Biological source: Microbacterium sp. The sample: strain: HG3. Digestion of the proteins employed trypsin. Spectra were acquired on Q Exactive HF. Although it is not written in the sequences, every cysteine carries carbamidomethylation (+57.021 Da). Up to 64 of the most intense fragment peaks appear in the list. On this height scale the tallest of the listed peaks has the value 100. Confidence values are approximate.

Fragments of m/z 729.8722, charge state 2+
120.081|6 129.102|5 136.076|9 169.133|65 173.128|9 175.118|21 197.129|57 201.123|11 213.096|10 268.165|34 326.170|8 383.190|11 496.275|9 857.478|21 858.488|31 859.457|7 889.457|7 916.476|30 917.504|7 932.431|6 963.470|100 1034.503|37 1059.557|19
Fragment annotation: 120.081 [imm. F] | 175.118 [y1] | 201.123 [a2] | 268.165 [internal-PVA] | 326.170 [b3] | 383.190 [internal-DPVA] | 496.275 [b5] | 963.470 [y8] | 1034.503 [y9]
Call: IDPVAPGFAWTER
Estimated confidence: 90%
Modified residues: none
Chemical formula: C68H99N17O19
Monoisotopic mass: 1457.7303 Da
Precursor error: -0.3 ppm
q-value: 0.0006
Residues whose order the peaks leave open: I1-P3, P6-E12